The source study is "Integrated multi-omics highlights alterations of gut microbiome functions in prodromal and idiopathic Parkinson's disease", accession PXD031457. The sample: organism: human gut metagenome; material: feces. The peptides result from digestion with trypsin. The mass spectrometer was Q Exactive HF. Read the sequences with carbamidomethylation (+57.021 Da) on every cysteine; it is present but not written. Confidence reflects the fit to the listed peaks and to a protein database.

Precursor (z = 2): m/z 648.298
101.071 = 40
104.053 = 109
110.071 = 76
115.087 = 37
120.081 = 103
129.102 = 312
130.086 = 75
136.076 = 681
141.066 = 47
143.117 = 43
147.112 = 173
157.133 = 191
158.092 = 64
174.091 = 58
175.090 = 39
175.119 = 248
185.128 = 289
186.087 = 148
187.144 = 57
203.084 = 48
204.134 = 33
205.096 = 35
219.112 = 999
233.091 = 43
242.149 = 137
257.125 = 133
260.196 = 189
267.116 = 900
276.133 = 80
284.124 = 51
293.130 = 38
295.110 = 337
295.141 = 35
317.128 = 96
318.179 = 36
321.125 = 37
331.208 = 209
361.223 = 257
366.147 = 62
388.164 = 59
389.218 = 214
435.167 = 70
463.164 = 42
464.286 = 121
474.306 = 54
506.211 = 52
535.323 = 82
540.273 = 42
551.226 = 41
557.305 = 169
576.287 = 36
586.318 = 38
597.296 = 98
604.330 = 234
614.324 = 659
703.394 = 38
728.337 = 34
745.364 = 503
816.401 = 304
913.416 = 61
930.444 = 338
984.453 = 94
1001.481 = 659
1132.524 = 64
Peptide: YMANAMGPEGVR (0.99)
Elemental formula: C54H86N16O17S2; Theoretical neutral mass: 1294.5798 Da; Explained intensity: 59%; Backbone bonds with an ion: 9 of 11; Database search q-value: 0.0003; Order not shown by the fragments: P8-E9, G10-V11
Identified fragments: 104.053 M immonium, 136.076 Y immonium, 158.092 y_1-NH3+, 175.090 MA-CO internal, 175.119 y_1+, 186.087 AN internal, 203.084 MA internal, 257.125 ANA internal, 267.116 a_2+, 284.124 GPE internal, 295.110 b_2+, 317.128 MAN internal, 331.208 y_3+, 366.147 b_3+, 388.164 MANA internal, 463.164 b_4-NH3+, 540.273 y_5-NH3+, 551.226 b_5+, 557.305 y_5+, 597.296 y_6-NH3+, 614.324 y_6+, 728.337 y_7-NH3+, 745.364 y_7+, 816.401 y_8+, 913.416 y_9-NH3+, 930.444 y_9+, 984.453 y_10-NH3+, 1001.481 y_10+, 1132.524 y_11+